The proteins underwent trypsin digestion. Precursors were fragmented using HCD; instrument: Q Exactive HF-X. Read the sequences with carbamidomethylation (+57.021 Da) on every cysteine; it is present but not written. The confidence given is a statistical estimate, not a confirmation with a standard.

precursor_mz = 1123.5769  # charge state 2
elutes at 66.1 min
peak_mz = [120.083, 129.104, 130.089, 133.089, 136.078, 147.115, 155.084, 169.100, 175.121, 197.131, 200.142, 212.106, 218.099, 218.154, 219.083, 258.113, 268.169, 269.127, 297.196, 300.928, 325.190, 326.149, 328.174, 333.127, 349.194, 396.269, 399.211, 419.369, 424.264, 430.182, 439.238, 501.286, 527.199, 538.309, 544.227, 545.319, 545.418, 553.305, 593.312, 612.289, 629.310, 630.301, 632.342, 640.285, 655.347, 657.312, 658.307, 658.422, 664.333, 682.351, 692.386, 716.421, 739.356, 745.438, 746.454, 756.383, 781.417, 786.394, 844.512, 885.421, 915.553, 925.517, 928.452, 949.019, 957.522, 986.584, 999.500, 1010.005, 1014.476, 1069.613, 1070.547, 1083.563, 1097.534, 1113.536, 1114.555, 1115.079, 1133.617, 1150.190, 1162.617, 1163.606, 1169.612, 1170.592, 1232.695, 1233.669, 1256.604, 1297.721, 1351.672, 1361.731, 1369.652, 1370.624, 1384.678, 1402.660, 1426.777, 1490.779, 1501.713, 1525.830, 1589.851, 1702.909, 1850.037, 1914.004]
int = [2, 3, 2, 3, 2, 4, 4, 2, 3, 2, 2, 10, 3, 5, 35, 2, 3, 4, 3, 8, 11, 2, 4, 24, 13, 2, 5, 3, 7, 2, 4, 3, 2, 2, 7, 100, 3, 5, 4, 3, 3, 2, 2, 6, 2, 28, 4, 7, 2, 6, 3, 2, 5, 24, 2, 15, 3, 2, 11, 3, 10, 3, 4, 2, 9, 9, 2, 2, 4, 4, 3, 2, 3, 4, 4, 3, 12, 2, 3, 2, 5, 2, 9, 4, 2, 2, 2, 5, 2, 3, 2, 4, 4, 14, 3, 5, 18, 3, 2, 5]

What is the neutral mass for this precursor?
2245.139 Da, found by subtracting 1.00728 from the m/z and multiplying the difference by 2.

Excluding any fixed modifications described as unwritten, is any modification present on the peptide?
Yes, this peptide carries oxidation on M1 and oxidation on M11.

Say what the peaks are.
| m/z | ion |
|---|---|
| 147.115 | y1 +K |
| 218.154 | y2 +A |
| 349.194 | y3 +M |
| 545.319 | y5 +PV |
| 745.438 | y7 +SI |
| 844.512 | y8 +V |
| 915.553 | y9 +A |
| 986.584 | y10 +A |
| 1133.617 | y11 +M[+15.9949] |
| 1232.695 | y12 +V |
| 1361.731 | y13 +E |
| 1490.779 | y14 +E |
| 1589.851 | y15 +V |
| 1702.909 | y16 +I |
| 1914.004 | y18 +PN |
| 957.522 | y18^2 |
| 219.083 | b2 +M[+15.9949]A |
| 333.127 | b3 +N |
| 430.182 | b4 +P |
| 544.227 | b5 +N |
| 657.312 | b6 +I |
| 756.383 | b7 +V |
| 885.421 | b8 +E |
| 1014.476 | b9 +E |
| 1113.536 | b10 +V |
| 1402.660 | b13 +M[+15.9949]AA |
| 1501.713 | b14 +V |
| 129.104 | y1-H2O |
| 130.089 | y1-NH3 |
| 200.142 | y2-H2O |
| 1426.777 | y14-CH4SO |
| 1850.037 | y18-CH4SO |
| 925.517 | y18-CH4SO^2 |
| 949.019 | y18-NH3^2 |
| 155.084 | b2-CH4SO |
| 269.127 | b3-CH4SO |
| 527.199 | b5-NH3 |
| 593.312 | b6-CH4SO |
| 640.285 | b6-NH3 |
| 692.386 | b7-CH4SO |
| 739.356 | b7-NH3 |
| 1115.079 | p-NH3^2 |
| 197.131 | int PV |
| 212.106 | int NP |
| 325.190 | int PNI |
| 326.149 | int NPN |
| 328.174 | int PVM |
| 399.211 | int PVMA |
| 424.264 | int PNIV |
| 439.238 | int NPNI |
| 553.305 | int PNIVE |
| 682.351 | int PNIVEE |

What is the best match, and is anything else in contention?
M[+15.9949]ANPNIVEEVM[+15.9949]AAVSIPVMAK
Match probability: 99%

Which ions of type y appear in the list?
y1, y2, y3, y5, y7, y8, y9, y10, y11, y12, y13, y14, y15, y16 and y18.

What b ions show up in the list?
b2, b3, b4, b5, b6, b7, b8, b9, b10, b13 and b14.

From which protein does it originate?
Pyridoxal 5'-phosphate synthase subunit PdxS (pdxS, A0A1D2KR74, Brochothrix thermosphacta), residues 62 to 82.